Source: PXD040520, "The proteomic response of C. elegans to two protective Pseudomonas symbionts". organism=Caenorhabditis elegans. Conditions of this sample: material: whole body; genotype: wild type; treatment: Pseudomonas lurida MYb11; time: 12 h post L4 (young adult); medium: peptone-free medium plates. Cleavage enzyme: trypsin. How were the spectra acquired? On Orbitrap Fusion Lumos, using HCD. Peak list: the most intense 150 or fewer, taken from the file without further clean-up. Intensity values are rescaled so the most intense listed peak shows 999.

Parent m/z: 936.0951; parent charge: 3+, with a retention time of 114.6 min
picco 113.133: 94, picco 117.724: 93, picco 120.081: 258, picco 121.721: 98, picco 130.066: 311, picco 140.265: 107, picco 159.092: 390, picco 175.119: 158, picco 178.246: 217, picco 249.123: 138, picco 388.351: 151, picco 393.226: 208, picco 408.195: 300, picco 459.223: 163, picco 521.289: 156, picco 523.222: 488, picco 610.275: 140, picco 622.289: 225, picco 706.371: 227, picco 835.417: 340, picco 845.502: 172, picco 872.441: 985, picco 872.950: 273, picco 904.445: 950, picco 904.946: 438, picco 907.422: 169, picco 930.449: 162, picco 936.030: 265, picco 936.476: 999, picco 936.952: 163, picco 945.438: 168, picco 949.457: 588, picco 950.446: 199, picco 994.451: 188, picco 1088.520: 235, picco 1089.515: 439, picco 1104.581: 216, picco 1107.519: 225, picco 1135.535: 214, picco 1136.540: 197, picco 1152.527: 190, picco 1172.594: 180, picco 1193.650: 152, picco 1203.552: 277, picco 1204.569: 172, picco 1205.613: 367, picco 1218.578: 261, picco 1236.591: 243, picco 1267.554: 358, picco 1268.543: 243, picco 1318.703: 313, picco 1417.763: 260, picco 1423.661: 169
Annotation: {"408.195": "y3 +M(ox)NK", "523.222": "y4 +D", "622.289": "y5 +V", "907.422": "y8 +GDL", "994.451": "y9 +S", "1152.527": "y11 +GT", "1267.554": "y12 +D", "1423.661": "y14 +GV", "393.226": "b4", "521.289": "b5 +Q", "706.371": "b7 +NA", "835.417": "b8 +E", "949.457": "b9 +N", "1135.535": "b10 +W", "1236.591": "b11 +T", "950.446": "b18^2", "459.223": "y4-CH4SO", "1203.552": "y12-CH4SO", "1218.578": "b11-H2O", "610.275": "b11-NH3^2", "249.123": "internal TF", "120.081": "immonium F", "159.092": "immonium W", "1136.540": "b10 isotope"}
Peptide matches:
1. AIHAQNAENWTFGVDGTSGDLVDM(ox)NK, probability 99%
Mods: oxidation on M24
Error: -1.1 ppm
Matched intensity: 41%
Cleavages seen: 15 of 25
Protein: T-complex protein 1 subunit gamma (cct-3, Q9N4J8)
Stretches of unproven order: A1-A4, N6-A7, G13-V14, G16-T17, G19-L21, M24-K26